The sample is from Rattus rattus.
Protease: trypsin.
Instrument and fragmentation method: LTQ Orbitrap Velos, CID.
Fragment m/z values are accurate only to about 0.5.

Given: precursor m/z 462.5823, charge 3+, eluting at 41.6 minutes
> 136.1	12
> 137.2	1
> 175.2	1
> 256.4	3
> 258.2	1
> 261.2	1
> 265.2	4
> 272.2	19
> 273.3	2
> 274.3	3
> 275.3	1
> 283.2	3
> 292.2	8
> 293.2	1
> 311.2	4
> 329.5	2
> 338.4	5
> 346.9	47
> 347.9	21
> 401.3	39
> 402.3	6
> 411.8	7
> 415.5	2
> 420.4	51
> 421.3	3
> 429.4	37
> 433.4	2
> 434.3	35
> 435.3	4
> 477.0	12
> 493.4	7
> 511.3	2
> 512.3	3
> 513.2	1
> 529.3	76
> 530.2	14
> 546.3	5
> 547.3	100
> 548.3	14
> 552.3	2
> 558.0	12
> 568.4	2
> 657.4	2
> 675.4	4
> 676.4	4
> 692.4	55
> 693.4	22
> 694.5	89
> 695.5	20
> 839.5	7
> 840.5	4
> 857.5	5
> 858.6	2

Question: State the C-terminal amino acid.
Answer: Residue: arginine (R).

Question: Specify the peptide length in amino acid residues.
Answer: The peptide has 8 residues.

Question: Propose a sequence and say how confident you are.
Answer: [iTRAQ8plex]-EIFYQEPR [near certain, 99%]

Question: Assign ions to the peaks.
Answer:
547.3	b2
694.5	b3
529.3	y4
692.4	y5
420.4	y6++
346.9	y5++
401.3	y3
429.4	b4++
434.3	b1
693.4	y5 isotope
695.5	b3 isotope
272.2	y2
530.2	y4 isotope
548.3	b2 isotope
477.0	y7++
136.1	imm. Y
558.0	b6++
839.5	y6
493.4	b5++
402.3	y3 isotope
857.5	b4
265.2	y4++
435.3	b1 isotope
840.5	y6 isotope
676.4	b3-H2O
675.4	y5-NH3
512.3	y4-NH3
858.6	b4 isotope
513.2	y4-NH3 isotope

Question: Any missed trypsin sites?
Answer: No, none.

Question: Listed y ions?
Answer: y2, y3, y4, y5, y6 and y7.

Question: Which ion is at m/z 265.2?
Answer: The m/z 265.2 peak is y4++, meaning the last 4 residues (QEPR), charge 2+.